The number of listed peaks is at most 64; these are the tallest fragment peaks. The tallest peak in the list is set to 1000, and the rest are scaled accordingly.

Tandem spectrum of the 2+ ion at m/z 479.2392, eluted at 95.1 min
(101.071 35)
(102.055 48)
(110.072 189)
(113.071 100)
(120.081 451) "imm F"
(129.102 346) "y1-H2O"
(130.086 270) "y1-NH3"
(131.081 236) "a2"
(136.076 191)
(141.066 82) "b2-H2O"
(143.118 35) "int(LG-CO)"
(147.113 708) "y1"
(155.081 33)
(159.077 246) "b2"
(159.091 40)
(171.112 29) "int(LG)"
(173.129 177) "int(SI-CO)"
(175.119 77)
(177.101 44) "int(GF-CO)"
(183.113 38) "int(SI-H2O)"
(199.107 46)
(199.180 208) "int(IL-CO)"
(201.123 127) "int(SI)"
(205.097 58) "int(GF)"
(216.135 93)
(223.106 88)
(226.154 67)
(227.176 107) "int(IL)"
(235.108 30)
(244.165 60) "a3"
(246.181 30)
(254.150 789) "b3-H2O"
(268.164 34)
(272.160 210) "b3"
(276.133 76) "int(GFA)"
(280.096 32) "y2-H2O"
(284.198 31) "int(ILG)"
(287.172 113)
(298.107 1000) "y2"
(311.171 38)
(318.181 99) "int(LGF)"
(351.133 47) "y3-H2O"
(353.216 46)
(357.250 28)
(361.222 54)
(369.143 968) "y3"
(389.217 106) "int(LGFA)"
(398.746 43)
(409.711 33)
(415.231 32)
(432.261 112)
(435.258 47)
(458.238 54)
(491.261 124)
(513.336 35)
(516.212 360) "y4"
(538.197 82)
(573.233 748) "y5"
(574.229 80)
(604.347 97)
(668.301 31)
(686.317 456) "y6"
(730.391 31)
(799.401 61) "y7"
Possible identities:
  ASILGFAC(+47.98)K: fairly high
Modified residues: trioxidation on C8 | Molecular formula: C41H68N10O14S | Calculated monoisotopic mass: 956.4637 Da | Matched intensity: 79% | Backbone bonds with an ion: 7 of 8 | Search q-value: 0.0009 | From protein: Glutamyl aminopeptidase (Enpep, P16406) | Location: 737-745 | Organism: Mus musculus | Measured neutral mass: 956.464 Da | Order not shown by the fragments: A1-S2

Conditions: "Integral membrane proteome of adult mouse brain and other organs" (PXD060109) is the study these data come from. Organism: Mus musculus. Proteolysis: trypsin.